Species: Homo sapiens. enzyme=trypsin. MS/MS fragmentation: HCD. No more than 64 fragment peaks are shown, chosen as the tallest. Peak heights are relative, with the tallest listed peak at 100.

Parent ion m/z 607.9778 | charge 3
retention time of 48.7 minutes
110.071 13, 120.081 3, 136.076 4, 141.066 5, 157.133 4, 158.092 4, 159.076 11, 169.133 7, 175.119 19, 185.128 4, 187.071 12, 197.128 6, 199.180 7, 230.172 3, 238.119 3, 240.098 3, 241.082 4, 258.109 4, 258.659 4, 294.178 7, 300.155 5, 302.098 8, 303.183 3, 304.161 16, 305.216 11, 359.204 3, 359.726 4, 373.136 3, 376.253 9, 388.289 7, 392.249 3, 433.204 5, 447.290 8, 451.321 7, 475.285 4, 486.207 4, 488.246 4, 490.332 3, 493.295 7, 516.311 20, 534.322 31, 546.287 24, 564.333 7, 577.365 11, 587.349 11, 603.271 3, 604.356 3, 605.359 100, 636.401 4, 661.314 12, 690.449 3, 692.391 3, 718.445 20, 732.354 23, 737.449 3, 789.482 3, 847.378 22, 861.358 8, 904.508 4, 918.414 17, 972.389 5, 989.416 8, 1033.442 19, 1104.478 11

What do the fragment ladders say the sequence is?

Given a precursor m/z of 607.9778 and a charge of 3+, the neutral mass equals 1820.912 Da.

Here is the y series, read from the C-terminus and starting from water plus a proton (19.018):
y1 175.119: +156.101 = R
y2 304.161: +129.042 = E
y3 433.204: +129.043 = E
y4 546.287: +113.083 = L/I
y5 661.314: +115.027 = D
y6 732.354: +71.040 = A
y7 847.378: +115.024 = D
y8 918.414: +71.036 = A
y9 1033.442: +115.028 = D
y10 1104.478: +71.036 = A
From the last y ion up to MH+: 717.44 = a gap (residues unknown)

b series, N-terminal end first, starting from the mass of a proton (1.007):
b1 376.253: +375.246 = A with the terminal +304.21
b2 447.290: +71.037 = A
b3 534.322: +87.032 = S
b4 605.359: +71.037 = A
b5 718.445: +113.086 = L/I
b6 789.482: +71.037 = A
b7 904.508: +115.026 = D

matched_peptide = [TMTpro]-AASALADADADLEER; calculated_mass = 1820.908 Da. The masses do not tell L from I, so that choice is not read from the ladders.

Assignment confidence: very strong
Marked peaks: 141.066 = internal AS-H2O; 157.133 = internal AL-CO; 158.092 = y1-NH3; 159.076 = internal AS; 175.119 = y1; 185.128 = internal AL; 187.071 = internal AD; 258.109 = internal ADA; 300.155 = internal LAD; 302.098 = internal DAD; 304.161 = y2; 305.216 = whole tag; 373.136 = internal ADAD; 376.253 = b1; 433.204 = y3; 447.290 = b2; 516.311 = b3-H2O; 534.322 = b3; 546.287 = y4; 577.365 = a4; 587.349 = b4-H2O; 605.359 = b4; 661.314 = y5; 690.449 = a5; 718.445 = b5; 732.354 = y6; 789.482 = b6; 847.378 = y7; 904.508 = b7; 918.414 = y8; 1033.442 = y9; 1104.478 = y10